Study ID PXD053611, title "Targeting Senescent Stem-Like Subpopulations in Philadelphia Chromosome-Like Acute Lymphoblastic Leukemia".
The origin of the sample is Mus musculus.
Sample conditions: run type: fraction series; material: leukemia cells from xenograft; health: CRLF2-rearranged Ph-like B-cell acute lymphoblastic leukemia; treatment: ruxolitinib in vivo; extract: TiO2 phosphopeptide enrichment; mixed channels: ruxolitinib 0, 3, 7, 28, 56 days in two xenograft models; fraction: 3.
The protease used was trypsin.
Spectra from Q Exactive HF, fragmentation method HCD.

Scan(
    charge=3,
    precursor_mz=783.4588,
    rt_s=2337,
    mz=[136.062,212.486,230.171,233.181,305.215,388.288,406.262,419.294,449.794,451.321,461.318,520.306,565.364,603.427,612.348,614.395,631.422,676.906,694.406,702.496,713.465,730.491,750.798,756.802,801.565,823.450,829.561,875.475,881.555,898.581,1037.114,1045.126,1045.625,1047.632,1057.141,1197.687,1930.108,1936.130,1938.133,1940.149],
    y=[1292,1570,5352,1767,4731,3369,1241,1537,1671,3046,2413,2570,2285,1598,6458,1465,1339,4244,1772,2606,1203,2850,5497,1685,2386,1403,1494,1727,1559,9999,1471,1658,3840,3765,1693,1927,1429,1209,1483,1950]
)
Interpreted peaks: 305.215 whole tag, 449.794 b6-H3PO4++, 451.321 y1, 461.318 b1, 565.364 y2, 603.427 a3, 614.395 b3-NH3, 631.422 b3, 676.906 y6++, 694.406 y3, 702.496 a4, 713.465 b4-NH3, 730.491 b4, 750.798 prec-H3PO4+++, 801.565 a5, 823.450 y4, 829.561 b5, 898.581 b6-H3PO4
Proposed peptide: (+304.21)-RAVVVS(+79.97)PK(+304.21)EENK(+304.21)
Confidence: near certain
Modifications: a TMTpro tag on the N-terminus, phosphorylation on S6, a TMTpro tag on K8 and a TMTpro tag on K12
Elemental formula: C82[13C]21H178N21[15N]6O31P
Share of listed intensity explained: 51%
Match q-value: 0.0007
Source protein: Cyclin-K (Ccnk, O88874)
Position in protein: 336-347
Organism: Mus musculus